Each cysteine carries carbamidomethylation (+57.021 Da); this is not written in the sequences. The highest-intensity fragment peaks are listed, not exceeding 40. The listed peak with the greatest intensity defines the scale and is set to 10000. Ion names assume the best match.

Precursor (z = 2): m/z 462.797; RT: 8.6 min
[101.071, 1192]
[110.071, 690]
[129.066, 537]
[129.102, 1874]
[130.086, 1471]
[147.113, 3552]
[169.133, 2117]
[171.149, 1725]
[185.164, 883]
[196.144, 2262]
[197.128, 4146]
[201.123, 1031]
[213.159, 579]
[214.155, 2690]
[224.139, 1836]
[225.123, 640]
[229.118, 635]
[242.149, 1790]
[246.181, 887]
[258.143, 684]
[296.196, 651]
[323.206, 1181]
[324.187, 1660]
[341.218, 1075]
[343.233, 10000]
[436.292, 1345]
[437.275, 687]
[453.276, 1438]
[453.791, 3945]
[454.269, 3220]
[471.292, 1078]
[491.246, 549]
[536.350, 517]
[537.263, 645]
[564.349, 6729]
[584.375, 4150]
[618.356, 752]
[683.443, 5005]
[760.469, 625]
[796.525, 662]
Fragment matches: 343.23 is y3, 564.35 is b5-H2O, 683.44 is y6, 584.38 is y5, 197.13 is PV internal, 453.79 is p-H2O^2+, 147.11 is y1, 454.27 is y4-NH3, 214.16 is a2, 169.13 is PV-CO internal, 129.10 is y1-H2O, 224.14 is b2-H2O, 242.15 is b2, 130.09 is y1-NH3, 436.29 is b4-H2O, 101.07 is a1, 323.21 is b3-H2O, 471.29 is y4, 341.22 is b3, 246.18 is y2, 185.16 is LV-CO internal, 437.28 is b4-NH3, 796.53 is y7, 225.12 is b2-NH3, 760.47 is b7-H2O, 213.16 is LV internal
Putative peptide: QLVLQPVK 99%
Molecular formula: C43H77N11O11
Calculated monoisotopic mass: 923.5804 Da
Cleavages seen: 7 of 7

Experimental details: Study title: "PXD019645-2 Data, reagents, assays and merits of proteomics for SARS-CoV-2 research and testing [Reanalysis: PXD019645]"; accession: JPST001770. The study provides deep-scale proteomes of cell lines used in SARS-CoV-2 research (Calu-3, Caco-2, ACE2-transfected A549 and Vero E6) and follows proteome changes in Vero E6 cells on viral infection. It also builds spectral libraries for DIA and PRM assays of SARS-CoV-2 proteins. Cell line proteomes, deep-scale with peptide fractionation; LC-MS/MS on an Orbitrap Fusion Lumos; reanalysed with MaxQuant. The protein sample was treated with trypsin for digestion. Spectra were acquired on Orbitrap Fusion Lumos.